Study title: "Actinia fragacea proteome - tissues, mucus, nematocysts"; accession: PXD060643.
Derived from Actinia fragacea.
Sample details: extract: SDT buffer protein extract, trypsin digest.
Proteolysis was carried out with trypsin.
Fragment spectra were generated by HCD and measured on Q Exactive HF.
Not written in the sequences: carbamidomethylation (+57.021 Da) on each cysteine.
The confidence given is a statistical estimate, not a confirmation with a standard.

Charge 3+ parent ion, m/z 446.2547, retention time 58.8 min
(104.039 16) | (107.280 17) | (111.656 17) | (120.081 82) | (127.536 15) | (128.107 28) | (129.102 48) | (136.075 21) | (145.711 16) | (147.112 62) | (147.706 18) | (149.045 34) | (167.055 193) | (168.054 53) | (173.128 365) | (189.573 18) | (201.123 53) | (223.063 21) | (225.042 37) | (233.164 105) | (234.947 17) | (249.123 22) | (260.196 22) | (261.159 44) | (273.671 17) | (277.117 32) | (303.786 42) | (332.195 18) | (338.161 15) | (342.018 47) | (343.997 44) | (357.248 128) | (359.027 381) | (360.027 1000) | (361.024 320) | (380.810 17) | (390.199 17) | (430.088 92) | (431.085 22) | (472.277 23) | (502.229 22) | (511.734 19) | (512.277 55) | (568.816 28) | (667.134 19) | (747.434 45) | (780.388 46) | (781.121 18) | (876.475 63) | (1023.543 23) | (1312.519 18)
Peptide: SILFEFKDPLK (prob. 99%)
Modifications: none; Elemental formula: C65H101N13O17; Calculated mass: 1335.7438 Da; Precursor mass error: -1.2 ppm; Explained intensity: 26%; Backbone bonds with an ion: 8 of 10; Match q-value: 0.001; From protein: Hemicentin-1-like (LOC116303034, A0A6P8IMS7); Protein positions: 80-90; Order taken from the database: S1-I2, F6-K7
Annotation: y1 at 147.112 | y2 at 260.196 | y3 at 357.248 | y4 at 472.277 | y6 at 747.434 | y7 at 876.475 | y8 at 1023.543 | y8++ at 512.277 | y9++ at 568.816 | b2 at 201.123 | y1-H2O at 129.102 | a2 at 173.128 | int. LFE at 390.199 | Imm-F at 120.081